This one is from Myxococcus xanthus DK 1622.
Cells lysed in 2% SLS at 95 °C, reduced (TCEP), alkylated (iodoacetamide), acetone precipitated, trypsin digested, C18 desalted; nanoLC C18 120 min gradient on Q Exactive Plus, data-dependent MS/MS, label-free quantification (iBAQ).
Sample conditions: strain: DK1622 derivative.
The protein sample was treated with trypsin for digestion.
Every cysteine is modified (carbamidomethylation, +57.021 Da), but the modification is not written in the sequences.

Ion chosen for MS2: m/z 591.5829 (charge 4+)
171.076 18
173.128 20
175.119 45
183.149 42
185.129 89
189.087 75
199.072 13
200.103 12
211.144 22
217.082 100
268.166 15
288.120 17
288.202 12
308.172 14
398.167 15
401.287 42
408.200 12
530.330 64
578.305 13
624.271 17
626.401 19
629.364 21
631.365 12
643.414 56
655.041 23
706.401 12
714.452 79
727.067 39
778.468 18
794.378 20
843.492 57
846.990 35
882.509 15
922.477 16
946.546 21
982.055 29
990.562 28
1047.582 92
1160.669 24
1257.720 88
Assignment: ALSEAGAAHGLKPLGFEALELLR
Reliability: firm
Modified residues: none; Mass error: +0.7 ppm; Taxon: Myxococcus xanthus; Stretches of unproven order: A1-L2, S3-E4, G6-A7, G10-K12
Peak assignments:
171.076 18 unknown
173.128 20 unknown
175.119 45 y1
183.149 42 internal PL-CO
185.129 89 b2
189.087 75 internal SE-CO
199.072 13 internal SE-H2O
200.103 12 internal AGA
211.144 22 internal PL
217.082 100 internal SE
268.166 15 internal PLG
288.120 17 internal SEA
288.202 12 y2
308.172 14 internal HGL
398.167 15 unknown
401.287 42 y3
408.200 12 unknown
530.330 64 y4
578.305 13 unknown
624.271 17 unknown
626.401 19 unknown
629.364 21 y11²⁺
631.365 12 y18³⁺
643.414 56 y5
655.041 23 y19³⁺
706.401 12 unknown
714.452 79 y6
727.067 39 y21³⁺
778.468 18 y14²⁺
794.378 20 unknown
843.492 57 y7
846.990 35 y15²⁺
882.509 15 y16²⁺
922.477 16 unknown
946.546 21 y18²⁺
982.055 29 y19²⁺
990.562 28 y8
1047.582 92 y9
1160.669 24 y10
1257.720 88 y11